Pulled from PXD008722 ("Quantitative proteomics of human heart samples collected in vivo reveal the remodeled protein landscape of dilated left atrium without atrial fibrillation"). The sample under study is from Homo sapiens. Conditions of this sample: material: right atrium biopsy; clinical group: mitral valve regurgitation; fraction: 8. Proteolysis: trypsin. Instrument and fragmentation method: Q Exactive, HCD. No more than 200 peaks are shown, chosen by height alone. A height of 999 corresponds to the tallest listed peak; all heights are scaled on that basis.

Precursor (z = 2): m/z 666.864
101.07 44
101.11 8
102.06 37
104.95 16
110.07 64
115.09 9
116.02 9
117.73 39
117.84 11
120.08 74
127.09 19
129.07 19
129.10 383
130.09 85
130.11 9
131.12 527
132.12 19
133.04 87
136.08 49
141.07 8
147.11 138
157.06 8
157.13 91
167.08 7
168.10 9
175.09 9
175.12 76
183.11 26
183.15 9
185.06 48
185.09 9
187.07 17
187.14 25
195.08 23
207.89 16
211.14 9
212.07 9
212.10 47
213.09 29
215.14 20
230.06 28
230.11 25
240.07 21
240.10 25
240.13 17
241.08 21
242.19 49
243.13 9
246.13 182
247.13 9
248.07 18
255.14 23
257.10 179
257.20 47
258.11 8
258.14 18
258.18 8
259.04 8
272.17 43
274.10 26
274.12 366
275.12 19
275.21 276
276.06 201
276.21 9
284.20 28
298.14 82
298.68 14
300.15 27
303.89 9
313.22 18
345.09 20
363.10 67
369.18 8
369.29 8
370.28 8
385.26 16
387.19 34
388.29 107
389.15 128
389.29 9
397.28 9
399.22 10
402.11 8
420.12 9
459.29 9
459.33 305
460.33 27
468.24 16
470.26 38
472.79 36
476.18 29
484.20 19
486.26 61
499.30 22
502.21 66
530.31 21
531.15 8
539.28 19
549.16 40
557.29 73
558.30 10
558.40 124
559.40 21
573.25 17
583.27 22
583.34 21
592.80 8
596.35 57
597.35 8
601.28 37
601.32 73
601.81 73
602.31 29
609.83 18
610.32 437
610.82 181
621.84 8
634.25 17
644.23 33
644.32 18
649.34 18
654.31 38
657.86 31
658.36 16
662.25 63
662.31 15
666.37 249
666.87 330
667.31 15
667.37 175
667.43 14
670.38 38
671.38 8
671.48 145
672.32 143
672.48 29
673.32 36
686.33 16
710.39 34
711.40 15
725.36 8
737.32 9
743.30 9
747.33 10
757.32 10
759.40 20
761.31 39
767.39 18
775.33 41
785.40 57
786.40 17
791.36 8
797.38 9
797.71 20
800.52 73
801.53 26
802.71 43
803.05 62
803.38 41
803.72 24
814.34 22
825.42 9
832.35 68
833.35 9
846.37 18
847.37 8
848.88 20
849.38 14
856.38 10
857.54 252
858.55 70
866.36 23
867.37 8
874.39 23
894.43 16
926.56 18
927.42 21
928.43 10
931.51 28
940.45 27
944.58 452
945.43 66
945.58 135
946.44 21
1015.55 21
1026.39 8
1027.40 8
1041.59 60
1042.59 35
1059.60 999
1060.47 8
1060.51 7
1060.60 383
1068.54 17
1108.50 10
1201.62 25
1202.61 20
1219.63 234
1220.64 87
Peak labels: 147.11: y1; 275.21: y2; 388.29: y3; 459.33: y4; 558.40: y5; 671.48: y6; 800.52: y7; 857.54: y8; 944.58: y9; 472.79: y9 2+; 1059.60: y10; 530.31: y10 2+; 1219.63: y11; 610.32: y11 2+; 274.12: b2; 389.15: b3; 476.18: b4; 662.25: b6; 775.33: b7; 874.39: b8; 945.43: b9; 129.10: y1-H2O; 130.09: y1-NH3; 257.20: y2-H2O; 258.18: y2-NH3; 370.28: y3-H2O; 926.56: y9-H2O; 1041.59: y10-H2O; 1201.62: y11-H2O; 1202.61: y11-NH3; 601.32: y11-H2O 2+; 601.81: y11-NH3 2+; 644.23: b6-H2O; 757.32: b7-H2O; 856.38: b8-H2O; 927.42: b9-H2O; 246.13: a2; 634.25: a6; 747.33: a7; 657.86: prec-H2O 2+; 666.87: prec 2+; 187.07: internal-GE; 215.14: internal-EL-CO; 242.19: internal-IK; 243.13: internal-EL; 248.07: internal-C[Carbamidomethyl]D-CO; 274.10: internal-SGE; 276.06: internal-C[Carbamidomethyl]D; 284.20: internal-LVA; 300.15: internal-GEL; 313.22: internal-AIK; 345.09: internal-C[Carbamidomethyl]DS-H2O; 363.10: internal-C[Carbamidomethyl]DS; 387.19: internal-SGEL; 397.28: internal-LVAI; 399.22: internal-GELV; 420.12: internal-C[Carbamidomethyl]DSG; 101.11: Imm-K; 102.06: Imm-E; 133.04: Imm-C(cam); 130.11: y1-H2O iso1; 247.13: a2 iso1; 275.12: b2 iso1; 276.21: y2 iso1; 389.29: y3 iso1; 460.33: y4 iso1; 559.40: y5 iso1; 610.82: y11 2+ iso1; 658.36: prec-H2O 2+ iso1; 667.37: prec 2+ iso1; 672.48: y6 iso1; 801.53: y7 iso1; 858.55: y8 iso1; 928.43: b9-H2O iso1; 945.58: y9 iso1; 946.44: b9 iso1; 1042.59: y10-H2O iso1; 1060.60: y10 iso1; 1220.64: y11 iso1
Hits:
1. LC[Carbamidomethyl]DSGELVAIKK (0.99)
PTMs: carbamidomethylation on C2
Elemental formula: C57H101N15O19S
Matched intensity: 66%
Bond coverage: 11 of 11
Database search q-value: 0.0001
Precursor neutral mass: 1331.713 Da
Residues whose order the peaks leave open: none